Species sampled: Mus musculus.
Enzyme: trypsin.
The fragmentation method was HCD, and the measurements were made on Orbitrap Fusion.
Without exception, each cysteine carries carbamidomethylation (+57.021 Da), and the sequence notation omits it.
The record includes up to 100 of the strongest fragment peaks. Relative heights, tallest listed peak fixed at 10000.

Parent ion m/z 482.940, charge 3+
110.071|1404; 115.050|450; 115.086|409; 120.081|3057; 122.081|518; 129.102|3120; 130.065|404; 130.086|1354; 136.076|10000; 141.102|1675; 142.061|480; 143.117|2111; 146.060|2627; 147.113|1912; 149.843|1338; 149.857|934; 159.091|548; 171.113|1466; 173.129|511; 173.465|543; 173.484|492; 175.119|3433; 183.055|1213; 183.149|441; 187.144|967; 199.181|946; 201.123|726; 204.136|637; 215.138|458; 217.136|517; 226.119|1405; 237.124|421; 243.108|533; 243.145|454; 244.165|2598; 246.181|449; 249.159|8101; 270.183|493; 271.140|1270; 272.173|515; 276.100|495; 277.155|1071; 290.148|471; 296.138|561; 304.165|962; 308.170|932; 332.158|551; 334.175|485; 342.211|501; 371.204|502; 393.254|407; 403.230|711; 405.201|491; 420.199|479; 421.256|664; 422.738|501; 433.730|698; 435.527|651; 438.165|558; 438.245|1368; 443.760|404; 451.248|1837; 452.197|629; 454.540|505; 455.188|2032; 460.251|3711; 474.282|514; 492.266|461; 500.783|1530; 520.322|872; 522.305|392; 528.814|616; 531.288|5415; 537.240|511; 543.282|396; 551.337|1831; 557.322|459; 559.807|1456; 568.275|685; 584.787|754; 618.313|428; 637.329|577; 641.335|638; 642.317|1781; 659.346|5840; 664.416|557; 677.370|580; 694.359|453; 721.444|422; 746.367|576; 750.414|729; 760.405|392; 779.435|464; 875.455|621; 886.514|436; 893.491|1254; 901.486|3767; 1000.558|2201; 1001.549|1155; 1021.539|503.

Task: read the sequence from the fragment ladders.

Precursor neutral mass is 1445.798 Da (m/z 482.940, charge state 3+).

The y ions, taken from the C-terminus, build up from water plus a proton (19.018):
y1 175.119: +156.101 = R
y2 290.148: +115.029 = D
y3 403.230: +113.082 = L/I
y4 460.251: +57.021 = G
y5 531.288: +71.037 = A
y6 659.346: +128.058 = Q
y ion 901.486: +242.140 = perhaps E + L/I, or K + N (order unknown)
y ion 1000.558: +99.072 = V
Taking the last y ion from MH+ leaves 446.25 = a gap that this step does not resolve

The b ions, taken from the N-terminus, build up from a proton (1.007):
b2 277.155: +276.148 = perhaps L/I + Y (order unknown)
b3 334.175: +57.020 = G

Across the two ladders, b 334.175 to the complement of y 1000.558: 113.08 = L/I

Partial sequence: <276.148>GLV<242.140>QAGLDR. L stands for leucine or isoleucine, which have the same mass.

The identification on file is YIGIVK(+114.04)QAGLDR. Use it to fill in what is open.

The gap of 276.148 is YI, calculated 276.147.
The gap of 242.140 is K(+114.04), calculated 242.138.
The whole peptide comes to 1445.799 Da, against 1445.798 measured.

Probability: 99%
What each peak is:
* 136.076 = Imm-Y
* 143.117 = IG-CO internal
* 171.113 = IG internal
* 175.119 = y1
* 249.159 = a2
* 270.183 = GIV internal
* 277.155 = b2
* 290.148 = y2
* 334.175 = b3
* 342.211 = VK(+114.04) internal
* 371.204 = K(+114.04)Q internal
* 403.230 = y3
* 451.248 = y7++
* 460.251 = y4
* 492.266 = y8-NH3++
* 500.783 = y8++
* 531.288 = y5
* 557.322 = y9++
* 641.335 = y6-H2O
* 642.317 = y6-NH3
* 659.346 = y6
* 901.486 = y7
* 1000.558 = y8